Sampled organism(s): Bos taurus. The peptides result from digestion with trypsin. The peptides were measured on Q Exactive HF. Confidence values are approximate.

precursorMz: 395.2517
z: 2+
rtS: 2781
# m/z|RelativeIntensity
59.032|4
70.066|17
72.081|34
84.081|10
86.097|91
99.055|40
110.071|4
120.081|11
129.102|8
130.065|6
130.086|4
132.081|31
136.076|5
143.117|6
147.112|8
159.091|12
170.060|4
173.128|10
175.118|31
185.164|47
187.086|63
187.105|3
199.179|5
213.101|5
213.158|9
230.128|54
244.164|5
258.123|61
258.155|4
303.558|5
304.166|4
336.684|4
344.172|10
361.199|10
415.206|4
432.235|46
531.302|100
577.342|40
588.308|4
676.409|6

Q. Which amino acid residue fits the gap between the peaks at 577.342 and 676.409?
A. The step is 99.067; valine (V) has residue mass 99.068 and matches it.

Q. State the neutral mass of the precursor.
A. Mass (neutral) 788.489 Da, computed as (m/z − 1.00728) × 2.

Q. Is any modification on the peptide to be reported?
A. No reportable modification.

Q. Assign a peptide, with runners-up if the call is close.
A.
- LVGFVVR (0.85)

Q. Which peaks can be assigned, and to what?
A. 175.118 (y1), 577.342 (y5), 676.409 (y6), 213.158 (b2), 185.164 (a2), 304.166 (internal-VGF), 72.081 (immonium V), 86.097 (immonium L/I), 120.081 (immonium F)

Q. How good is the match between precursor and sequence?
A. Calculated m/z: 395.2527; error: -2.5 ppm.

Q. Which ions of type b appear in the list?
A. b2.

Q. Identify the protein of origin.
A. DCC-interacting protein 13-beta (APPL2, Q1RMW4), residues 573 to 579.